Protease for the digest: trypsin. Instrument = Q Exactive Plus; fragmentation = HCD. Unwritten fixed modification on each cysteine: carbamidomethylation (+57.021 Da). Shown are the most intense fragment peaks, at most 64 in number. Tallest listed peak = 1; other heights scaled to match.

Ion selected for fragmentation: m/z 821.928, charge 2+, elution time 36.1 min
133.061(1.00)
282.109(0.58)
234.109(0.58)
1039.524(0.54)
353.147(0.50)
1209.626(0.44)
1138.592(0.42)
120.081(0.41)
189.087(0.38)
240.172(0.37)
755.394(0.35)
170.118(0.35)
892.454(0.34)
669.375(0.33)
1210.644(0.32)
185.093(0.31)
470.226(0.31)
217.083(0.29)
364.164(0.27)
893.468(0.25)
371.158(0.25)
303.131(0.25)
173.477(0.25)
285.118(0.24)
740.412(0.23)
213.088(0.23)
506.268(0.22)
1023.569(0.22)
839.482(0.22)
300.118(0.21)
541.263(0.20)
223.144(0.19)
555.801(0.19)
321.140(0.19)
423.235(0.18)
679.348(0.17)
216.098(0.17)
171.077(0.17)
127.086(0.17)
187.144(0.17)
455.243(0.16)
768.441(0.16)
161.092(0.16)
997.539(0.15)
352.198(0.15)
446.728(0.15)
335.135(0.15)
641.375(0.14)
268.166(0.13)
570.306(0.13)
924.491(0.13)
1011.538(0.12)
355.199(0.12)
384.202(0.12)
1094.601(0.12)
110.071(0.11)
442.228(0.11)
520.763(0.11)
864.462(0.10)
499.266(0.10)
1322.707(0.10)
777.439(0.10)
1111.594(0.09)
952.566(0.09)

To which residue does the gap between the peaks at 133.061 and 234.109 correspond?
Gap 101.048: threonine (T), residue mass 101.048.

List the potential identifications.
DPSAVAK(+86.04)HFVALSTN, fairly high

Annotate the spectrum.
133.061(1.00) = y1+
282.109(0.58) = b3-H2O+
234.109(0.58) = y2+
1039.524(0.54) = b9+
353.147(0.50) = b4-H2O+
1209.626(0.44) = b11+
1138.592(0.42) = b10+
120.081(0.41) = imm. F
189.087(0.38) = internal ST
240.172(0.37) = unassigned
755.394(0.35) = b7+
170.118(0.35) = unassigned
892.454(0.34) = b8+
669.375(0.33) = unassigned
1210.644(0.32) = unassigned
185.093(0.31) = a2+
470.226(0.31) = b5+
217.083(0.29) = y2-NH3+
364.164(0.27) = unassigned
893.468(0.25) = unassigned
371.158(0.25) = b4+
303.131(0.25) = y3-H2O+
173.477(0.25) = unassigned
285.118(0.24) = unassigned
740.412(0.23) = unassigned
213.088(0.23) = b2+
506.268(0.22) = unassigned
1023.569(0.22) = unassigned
839.482(0.22) = unassigned
300.118(0.21) = b3+
541.263(0.20) = b6+
223.144(0.19) = unassigned
555.801(0.19) = unassigned
321.140(0.19) = y3+
423.235(0.18) = internal AK(+86.04)H
679.348(0.17) = unassigned
216.098(0.17) = y2-H2O+
171.077(0.17) = internal ST-H2O
127.086(0.17) = unassigned
187.144(0.17) = unassigned
455.243(0.16) = internal HFVA
768.441(0.16) = unassigned
161.092(0.16) = internal ST-CO
997.539(0.15) = unassigned
352.198(0.15) = internal K(+86.04)H
446.728(0.15) = b8++
335.135(0.15) = unassigned
641.375(0.14) = unassigned
268.166(0.13) = unassigned
570.306(0.13) = internal AK(+86.04)HF
924.491(0.13) = unassigned
1011.538(0.12) = unassigned
355.199(0.12) = internal PSAV
384.202(0.12) = internal HFV
1094.601(0.12) = unassigned
110.071(0.11) = imm. H
442.228(0.11) = a5+
520.763(0.11) = unassigned
864.462(0.10) = a8+
499.266(0.10) = internal K(+86.04)HF
1322.707(0.10) = b12+
777.439(0.10) = unassigned
1111.594(0.09) = unassigned
952.566(0.09) = unassigned

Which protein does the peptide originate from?
Glucose-6-phosphate isomerase (Gpi, P06745), residues 235 to 249; number of other genes with the same peptide: 1.

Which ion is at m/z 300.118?
At m/z 300.118: b3+, corresponding to the first 3 residues (DPS), charge 1+.

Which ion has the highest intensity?
m/z 133.061 is assigned as y1+, that is, the last residue (N), charge 1+.

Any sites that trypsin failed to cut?
There are none.